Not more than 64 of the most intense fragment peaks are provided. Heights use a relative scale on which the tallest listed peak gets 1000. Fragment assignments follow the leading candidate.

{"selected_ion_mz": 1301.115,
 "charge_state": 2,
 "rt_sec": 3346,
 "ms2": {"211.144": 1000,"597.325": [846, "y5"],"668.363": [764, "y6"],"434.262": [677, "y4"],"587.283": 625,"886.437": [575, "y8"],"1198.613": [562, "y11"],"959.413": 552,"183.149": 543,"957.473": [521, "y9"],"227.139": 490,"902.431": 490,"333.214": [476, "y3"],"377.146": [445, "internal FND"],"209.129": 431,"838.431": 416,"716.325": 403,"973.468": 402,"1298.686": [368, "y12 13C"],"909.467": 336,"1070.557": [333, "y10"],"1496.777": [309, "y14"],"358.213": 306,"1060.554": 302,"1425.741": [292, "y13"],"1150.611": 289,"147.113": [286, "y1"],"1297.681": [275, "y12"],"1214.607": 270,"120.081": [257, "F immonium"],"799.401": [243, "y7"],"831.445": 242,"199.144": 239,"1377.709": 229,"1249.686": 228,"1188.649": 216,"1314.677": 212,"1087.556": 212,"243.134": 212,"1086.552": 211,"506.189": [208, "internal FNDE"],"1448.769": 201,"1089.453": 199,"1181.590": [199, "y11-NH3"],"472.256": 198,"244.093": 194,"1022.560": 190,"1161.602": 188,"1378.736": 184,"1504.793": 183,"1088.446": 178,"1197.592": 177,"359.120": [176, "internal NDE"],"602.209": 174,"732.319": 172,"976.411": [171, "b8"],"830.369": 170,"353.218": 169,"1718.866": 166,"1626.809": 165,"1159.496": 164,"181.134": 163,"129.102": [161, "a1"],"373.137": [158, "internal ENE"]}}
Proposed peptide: [+43.0058]-LAFNDENEEAQVQLASMAYTSVK, 25% / none of these, 75%
Neutral mass: 2600.215 Da

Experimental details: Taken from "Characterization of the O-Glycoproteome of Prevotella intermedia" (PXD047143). Sampled organism(s): Prevotella intermedia ATCC 25611 = DSM 20706. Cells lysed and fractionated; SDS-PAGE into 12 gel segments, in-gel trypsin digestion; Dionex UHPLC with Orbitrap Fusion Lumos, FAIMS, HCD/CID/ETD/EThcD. The sample: strain: ATCC 25611. The protease here was trypsin. Spectrometer: Orbitrap Fusion Lumos.